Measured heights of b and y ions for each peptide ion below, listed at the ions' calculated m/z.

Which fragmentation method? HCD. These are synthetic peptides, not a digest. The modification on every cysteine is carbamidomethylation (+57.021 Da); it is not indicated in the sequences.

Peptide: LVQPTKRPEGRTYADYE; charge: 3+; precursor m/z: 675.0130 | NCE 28
Mz:841.910 | int:999 | assignment:y14++
Mz:905.940 | int:440 | assignment:y15++
Mz:213.160 | int:150 | assignment:b2
Mz:341.218 | int:100 | assignment:b3
Mz:955.474 | int:60 | assignment:y16++
Mz:148.060 | int:50 | assignment:y1
Mz:742.860 | int:40 | assignment:y12++
Mz:856.958 | int:40 | assignment:b15++
Mz:311.124 | int:30 | assignment:y2
Mz:793.384 | int:20 | assignment:y13++
Mz:938.489 | int:20 | assignment:b16++
Mz:678.813 | int:10 | assignment:y11++

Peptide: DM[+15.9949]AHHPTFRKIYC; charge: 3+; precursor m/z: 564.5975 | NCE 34
Mz:179.048 | int:999 | assignment:y1
Mz:542.784 | int:390 | assignment:y8++
Mz:611.313 | int:320 | assignment:y9++
Mz:1084.561 | int:210 | assignment:y8
Mz:342.112 | int:180 | assignment:y2
Mz:715.362 | int:160 | assignment:y11++
Mz:263.070 | int:150 | assignment:b2
Mz:471.166 | int:80 | assignment:b4
Mz:608.225 | int:80 | assignment:b5
Mz:619.298 | int:80 | assignment:b10++
Mz:679.843 | int:80 | assignment:y10++
Mz:757.372 | int:70 | assignment:b12++
Mz:675.840 | int:50 | assignment:b11++
Mz:886.460 | int:40 | assignment:y6
Mz:987.508 | int:40 | assignment:y7
Mz:334.107 | int:30 | assignment:b3
Mz:555.251 | int:30 | assignment:b9++
Mz:494.258 | int:20 | assignment:y7++
Mz:583.291 | int:20 | assignment:y4
Mz:739.392 | int:20 | assignment:y5
Mz:1221.620 | int:20 | assignment:y9
Mz:443.734 | int:10 | assignment:y6++

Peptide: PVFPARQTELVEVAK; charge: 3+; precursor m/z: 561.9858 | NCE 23
Mz:744.414 | int:999 | assignment:y13++
Mz:670.880 | int:518 | assignment:y12++
Mz:197.128 | int:296 | assignment:b2
Mz:793.949 | int:148 | assignment:y14++
Mz:344.197 | int:111 | assignment:b3

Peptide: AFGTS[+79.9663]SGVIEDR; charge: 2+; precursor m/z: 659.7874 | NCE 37
Mz:532.273 | int:999 | assignment:y4
Mz:688.362 | int:849 | assignment:y6
Mz:175.119 | int:829 | assignment:y1
Mz:775.394 | int:559 | assignment:y7
Mz:419.188 | int:500 | assignment:y3
Mz:219.113 | int:480 | assignment:b2
Mz:290.146 | int:470 | assignment:y2
Mz:631.341 | int:390 | assignment:y5
Mz:276.134 | int:180 | assignment:b3
Mz:942.393 | int:80 | assignment:y8
Mz:1100.462 | int:60 | assignment:y10

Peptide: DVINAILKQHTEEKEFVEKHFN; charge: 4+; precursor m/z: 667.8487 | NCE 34
Mz:215.103 | int:999 | assignment:b2
Mz:417.188 | int:340 | assignment:y3
Mz:133.061 | int:240 | assignment:y1
Mz:280.129 | int:240 | assignment:y2
Mz:781.069 | int:200 | assignment:y19+++
Mz:328.187 | int:140 | assignment:b3
Mz:545.283 | int:120 | assignment:y4
Mz:674.326 | int:120 | assignment:y5
Mz:818.764 | int:120 | assignment:y20+++
Mz:743.055 | int:110 | assignment:y18+++
Mz:965.476 | int:100 | assignment:y15++
Mz:513.267 | int:90 | assignment:b5
Mz:681.681 | int:80 | assignment:y16+++
Mz:719.376 | int:80 | assignment:y17+++
Mz:773.394 | int:80 | assignment:y6
Mz:920.462 | int:70 | assignment:y7
Mz:1022.018 | int:70 | assignment:y16++
Mz:643.987 | int:60 | assignment:y15+++
Mz:837.400 | int:60 | assignment:y13++
Mz:442.230 | int:50 | assignment:b4
Mz:460.735 | int:50 | assignment:y7++
Mz:589.304 | int:50 | assignment:y9++
Mz:387.201 | int:40 | assignment:y6++
Mz:768.870 | int:40 | assignment:y12++
Mz:901.429 | int:40 | assignment:y14++
Mz:1049.505 | int:40 | assignment:y8
Mz:1078.560 | int:40 | assignment:y17++
Mz:653.825 | int:30 | assignment:y10++
Mz:718.346 | int:30 | assignment:y11++
Mz:525.256 | int:20 | assignment:y8++
Mz:626.351 | int:20 | assignment:b6
Mz:746.394 | int:20 | assignment:b13++
Mz:751.402 | int:20 | assignment:b19+++
Mz:810.441 | int:20 | assignment:b14++
Mz:948.497 | int:20 | assignment:b16++
Mz:1114.079 | int:20 | assignment:y18++

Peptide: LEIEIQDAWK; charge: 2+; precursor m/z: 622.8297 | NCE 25
Mz:243.134 | int:999 | assignment:b2
Mz:1002.525 | int:799 | assignment:y8
Mz:889.441 | int:500 | assignment:y7
Mz:760.399 | int:340 | assignment:y6
Mz:501.766 | int:270 | assignment:y8++
Mz:647.315 | int:220 | assignment:y5
Mz:356.218 | int:140 | assignment:b3
Mz:485.261 | int:140 | assignment:b4
Mz:519.256 | int:80 | assignment:y4
Mz:1131.568 | int:80 | assignment:y9
Mz:147.113 | int:50 | assignment:y1
Mz:333.192 | int:50 | assignment:y2
Mz:404.229 | int:40 | assignment:y3
Mz:598.345 | int:40 | assignment:b5
Mz:380.703 | int:20 | assignment:y6++
Mz:566.288 | int:20 | assignment:y9++
Mz:1098.547 | int:20 | assignment:b9
Mz:726.403 | int:10 | assignment:b6
Mz:912.467 | int:10 | assignment:b8

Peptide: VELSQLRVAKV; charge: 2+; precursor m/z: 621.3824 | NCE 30
Mz:229.118 | int:999 | assignment:b2
Mz:507.327 | int:549 | assignment:y9++
Mz:571.848 | int:549 | assignment:y10++
Mz:900.562 | int:509 | assignment:y8
Mz:1013.647 | int:500 | assignment:y9
Mz:996.584 | int:400 | assignment:b9
Mz:246.181 | int:240 | assignment:y2
Mz:342.202 | int:170 | assignment:b3
Mz:685.472 | int:160 | assignment:y6
Mz:562.843 | int:150 | assignment:b10++
Mz:813.531 | int:140 | assignment:y7
Mz:925.547 | int:110 | assignment:b8
Mz:826.478 | int:90 | assignment:b7
Mz:1142.689 | int:90 | assignment:y10
Mz:317.218 | int:70 | assignment:y3
Mz:450.785 | int:60 | assignment:y8++
Mz:416.287 | int:40 | assignment:y4
Mz:429.234 | int:40 | assignment:b4
Mz:1124.679 | int:40 | assignment:b10
Mz:413.743 | int:30 | assignment:b7++
Mz:557.293 | int:30 | assignment:b5
Mz:118.086 | int:20 | assignment:y1
Mz:463.277 | int:20 | assignment:b8++

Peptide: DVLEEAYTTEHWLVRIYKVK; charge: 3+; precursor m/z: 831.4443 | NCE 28
Mz:1083.073 | int:999 | assignment:y17++
Mz:1018.552 | int:896 | assignment:y16++
Mz:954.031 | int:792 | assignment:y15++
Mz:918.512 | int:758 | assignment:y14++
Mz:215.103 | int:689 | assignment:b2
Mz:1139.615 | int:620 | assignment:y18++
Mz:836.980 | int:448 | assignment:y13++
Mz:328.187 | int:379 | assignment:b3
Mz:786.456 | int:207 | assignment:y12++
Mz:457.229 | int:172 | assignment:b4
Mz:147.113 | int:138 | assignment:y1
Mz:657.309 | int:138 | assignment:b6
Mz:586.272 | int:103 | assignment:b5
Mz:671.411 | int:69 | assignment:y10++
Mz:735.933 | int:69 | assignment:y11++
Mz:246.181 | int:34 | assignment:y2
Mz:602.882 | int:34 | assignment:y9++

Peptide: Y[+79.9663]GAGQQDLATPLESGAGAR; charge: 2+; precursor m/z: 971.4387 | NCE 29
Mz:857.448 | int:999 | assignment:y9
Mz:958.495 | int:509 | assignment:y10
Mz:1029.532 | int:420 | assignment:y11
Mz:1257.643 | int:200 | assignment:y13
Mz:518.268 | int:160 | assignment:y6
Mz:1142.616 | int:150 | assignment:y12
Mz:1385.702 | int:150 | assignment:y14
Mz:913.345 | int:90 | assignment:b8
Mz:984.382 | int:90 | assignment:b9
Mz:557.176 | int:80 | assignment:b5
Mz:647.311 | int:80 | assignment:y7
Mz:800.261 | int:80 | assignment:b7
Mz:1085.430 | int:70 | assignment:b10
Mz:372.096 | int:60 | assignment:b3
Mz:431.236 | int:60 | assignment:y5
Mz:685.234 | int:60 | assignment:b6
Mz:303.178 | int:50 | assignment:y3
Mz:175.119 | int:30 | assignment:y1
Mz:301.058 | int:30 | assignment:b2
Mz:429.117 | int:30 | assignment:b4
Mz:374.215 | int:20 | assignment:y4
Mz:760.395 | int:20 | assignment:y8
Mz:246.156 | int:10 | assignment:y2
Mz:785.895 | int:10 | assignment:y16++
Mz:821.413 | int:10 | assignment:y17++
Mz:1513.760 | int:10 | assignment:y15
Mz:1570.782 | int:10 | assignment:y16

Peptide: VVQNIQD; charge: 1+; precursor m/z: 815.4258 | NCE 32
Mz:441.246 | int:999 | assignment:b4
Mz:327.203 | int:919 | assignment:b3
Mz:554.330 | int:559 | assignment:b5
Mz:262.103 | int:410 | assignment:y2
Mz:199.144 | int:340 | assignment:b2
Mz:375.187 | int:140 | assignment:y3
Mz:617.289 | int:80 | assignment:y5
Mz:489.230 | int:50 | assignment:y4

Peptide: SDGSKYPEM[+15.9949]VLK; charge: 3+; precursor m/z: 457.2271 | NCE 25
Mz:584.308 | int:999 | assignment:y10++
Mz:203.066 | int:370 | assignment:b2
Mz:641.821 | int:370 | assignment:y11++
Mz:732.396 | int:370 | assignment:y6
Mz:895.459 | int:140 | assignment:y7
Mz:366.702 | int:130 | assignment:y6++
Mz:512.281 | int:100 | assignment:y8++
Mz:147.113 | int:80 | assignment:y1
Mz:506.301 | int:80 | assignment:y4
Mz:555.797 | int:70 | assignment:y9++
Mz:635.343 | int:50 | assignment:y5
Mz:260.197 | int:40 | assignment:y2
Mz:638.278 | int:40 | assignment:b6
Mz:359.265 | int:30 | assignment:y3
Mz:448.233 | int:30 | assignment:y7++
Mz:260.088 | int:20 | assignment:b3
Mz:475.215 | int:10 | assignment:b5
Mz:506.208 | int:10 | assignment:b9++